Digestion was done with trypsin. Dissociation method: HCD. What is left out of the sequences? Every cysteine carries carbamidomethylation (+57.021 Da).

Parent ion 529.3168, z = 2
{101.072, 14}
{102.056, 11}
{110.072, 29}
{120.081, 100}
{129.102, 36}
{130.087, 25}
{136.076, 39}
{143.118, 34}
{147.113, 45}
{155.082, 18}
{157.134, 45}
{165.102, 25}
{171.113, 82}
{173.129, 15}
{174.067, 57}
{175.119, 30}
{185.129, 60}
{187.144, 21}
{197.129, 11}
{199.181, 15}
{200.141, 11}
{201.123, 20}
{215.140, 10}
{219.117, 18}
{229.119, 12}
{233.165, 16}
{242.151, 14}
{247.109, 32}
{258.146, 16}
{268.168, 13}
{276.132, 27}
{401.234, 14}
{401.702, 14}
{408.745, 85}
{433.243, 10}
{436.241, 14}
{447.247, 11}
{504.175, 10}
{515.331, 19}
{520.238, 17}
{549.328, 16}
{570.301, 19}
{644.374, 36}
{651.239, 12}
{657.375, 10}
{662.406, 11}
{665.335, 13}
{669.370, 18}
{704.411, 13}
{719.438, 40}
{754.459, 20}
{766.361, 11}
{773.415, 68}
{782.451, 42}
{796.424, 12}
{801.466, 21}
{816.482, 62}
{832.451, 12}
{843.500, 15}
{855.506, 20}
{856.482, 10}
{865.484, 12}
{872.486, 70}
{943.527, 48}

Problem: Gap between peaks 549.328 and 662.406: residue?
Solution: A difference of 113.078 is observed; it matches leucine or isoleucine (L/I), residue mass 113.084.

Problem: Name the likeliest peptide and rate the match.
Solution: LGAPGLLTSTK
ID confidence: 99%

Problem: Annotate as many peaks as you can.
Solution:
129.102,y1-H2O
130.087,y1-NH3
143.118,a2
147.113,y1
171.113,b2
242.151,b3
268.168,int(PGL)
408.745,y8^2+
436.241,y4
549.328,y5
662.406,y6
719.438,y7
816.482,y8